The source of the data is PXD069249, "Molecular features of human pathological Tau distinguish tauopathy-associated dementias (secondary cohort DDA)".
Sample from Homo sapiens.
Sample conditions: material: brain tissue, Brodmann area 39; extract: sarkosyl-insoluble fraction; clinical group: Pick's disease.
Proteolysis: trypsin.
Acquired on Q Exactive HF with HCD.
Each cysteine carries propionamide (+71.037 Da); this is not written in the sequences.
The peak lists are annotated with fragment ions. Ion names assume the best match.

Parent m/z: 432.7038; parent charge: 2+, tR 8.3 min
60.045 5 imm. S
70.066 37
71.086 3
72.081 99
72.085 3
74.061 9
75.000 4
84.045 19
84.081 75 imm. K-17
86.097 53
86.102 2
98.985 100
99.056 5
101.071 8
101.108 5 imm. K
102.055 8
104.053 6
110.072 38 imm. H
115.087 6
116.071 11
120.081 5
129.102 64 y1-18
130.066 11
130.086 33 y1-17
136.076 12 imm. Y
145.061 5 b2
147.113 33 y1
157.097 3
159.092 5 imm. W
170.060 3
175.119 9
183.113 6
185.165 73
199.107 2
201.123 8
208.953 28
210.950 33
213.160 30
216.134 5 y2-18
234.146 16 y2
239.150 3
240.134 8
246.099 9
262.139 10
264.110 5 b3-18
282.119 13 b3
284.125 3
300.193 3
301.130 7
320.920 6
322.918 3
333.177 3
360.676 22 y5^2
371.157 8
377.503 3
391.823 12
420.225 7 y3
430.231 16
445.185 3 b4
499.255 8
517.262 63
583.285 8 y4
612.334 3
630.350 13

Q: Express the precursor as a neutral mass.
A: In daltons, 863.393, from (m/z − 1.00728) × 2.

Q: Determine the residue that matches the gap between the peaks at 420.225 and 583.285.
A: The distance between the peaks is 163.060, which fits the residue mass of tyrosine (Y), 163.063.

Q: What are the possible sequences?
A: {"GSHYWSK": "confident, 98%"}

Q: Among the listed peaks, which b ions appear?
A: b2, b3 and b4.